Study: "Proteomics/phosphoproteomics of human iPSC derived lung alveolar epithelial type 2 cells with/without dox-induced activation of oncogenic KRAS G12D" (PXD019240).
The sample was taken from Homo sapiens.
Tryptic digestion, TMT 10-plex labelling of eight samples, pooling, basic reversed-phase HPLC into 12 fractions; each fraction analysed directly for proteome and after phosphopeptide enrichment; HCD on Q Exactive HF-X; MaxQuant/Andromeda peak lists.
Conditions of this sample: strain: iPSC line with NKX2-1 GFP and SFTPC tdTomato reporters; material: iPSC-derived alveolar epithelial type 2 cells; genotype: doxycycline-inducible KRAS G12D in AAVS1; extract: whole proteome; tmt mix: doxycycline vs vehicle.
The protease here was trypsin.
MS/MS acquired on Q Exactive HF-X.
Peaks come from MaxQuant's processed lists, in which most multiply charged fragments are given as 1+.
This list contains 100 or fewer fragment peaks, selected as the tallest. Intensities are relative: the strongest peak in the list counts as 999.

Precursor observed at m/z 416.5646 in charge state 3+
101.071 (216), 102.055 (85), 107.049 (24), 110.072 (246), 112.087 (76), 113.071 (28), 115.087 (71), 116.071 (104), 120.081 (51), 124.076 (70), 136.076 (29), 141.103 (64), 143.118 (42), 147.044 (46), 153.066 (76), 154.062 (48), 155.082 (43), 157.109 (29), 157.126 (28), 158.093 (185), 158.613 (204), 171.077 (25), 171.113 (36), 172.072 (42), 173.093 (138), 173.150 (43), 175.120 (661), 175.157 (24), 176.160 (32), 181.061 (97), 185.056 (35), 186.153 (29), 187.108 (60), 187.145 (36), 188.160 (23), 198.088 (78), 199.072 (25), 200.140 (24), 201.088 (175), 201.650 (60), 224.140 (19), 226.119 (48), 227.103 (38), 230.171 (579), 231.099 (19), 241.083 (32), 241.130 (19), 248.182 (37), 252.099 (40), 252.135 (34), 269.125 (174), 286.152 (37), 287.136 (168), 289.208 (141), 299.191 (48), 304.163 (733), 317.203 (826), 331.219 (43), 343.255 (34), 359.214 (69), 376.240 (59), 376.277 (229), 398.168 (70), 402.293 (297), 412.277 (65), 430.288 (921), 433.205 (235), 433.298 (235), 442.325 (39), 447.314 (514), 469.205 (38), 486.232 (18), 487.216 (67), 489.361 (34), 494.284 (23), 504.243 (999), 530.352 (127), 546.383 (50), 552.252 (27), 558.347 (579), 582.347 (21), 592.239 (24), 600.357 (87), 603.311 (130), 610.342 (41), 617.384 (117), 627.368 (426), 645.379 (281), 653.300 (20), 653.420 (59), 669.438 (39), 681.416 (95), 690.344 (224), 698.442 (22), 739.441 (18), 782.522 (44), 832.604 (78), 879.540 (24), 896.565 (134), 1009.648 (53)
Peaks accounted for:
175.120	y1 +R
304.163	y2 +E
433.205	y3 +E
504.243	y4 +A
603.311	y5 +V
690.344	y6 +S
317.203	b1 +(+229.16)-S
430.288	b2 +L
558.347	b3 +Q
645.379	b4 +S
157.109	y1-H2O
158.093	y1-NH3
286.152	y2-H2O
287.136	y2-NH3
486.232	y4-H2O
487.216	y4-NH3
412.277	b2-H2O
627.368	b4-H2O
289.208	a1
402.293	a2
530.352	a3
617.384	a4
143.118	int(VA-CO)
171.113	int(VA)
173.093	int(AE-CO)
187.108	int(SV)
201.088	int(AE)
101.071	imm(Q)
102.055	imm(E)
112.087	imm(R-NH3)
230.171	intact tag
First choice: (+229.16)-SLQSVAEER
Estimated probability: 99%
Close rivals: none
Modifications: a TMT 6/10/11-plex tag on the N-terminus
Formula: C49[13C]4H91N14[15N]O19
Calculated mass: 1246.6720 Da
Mass error: -0.0 ppm
Explained intensity: 66%
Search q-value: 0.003
Protein match: Large ribosomal subunit protein eL15 (RPL15, P61313)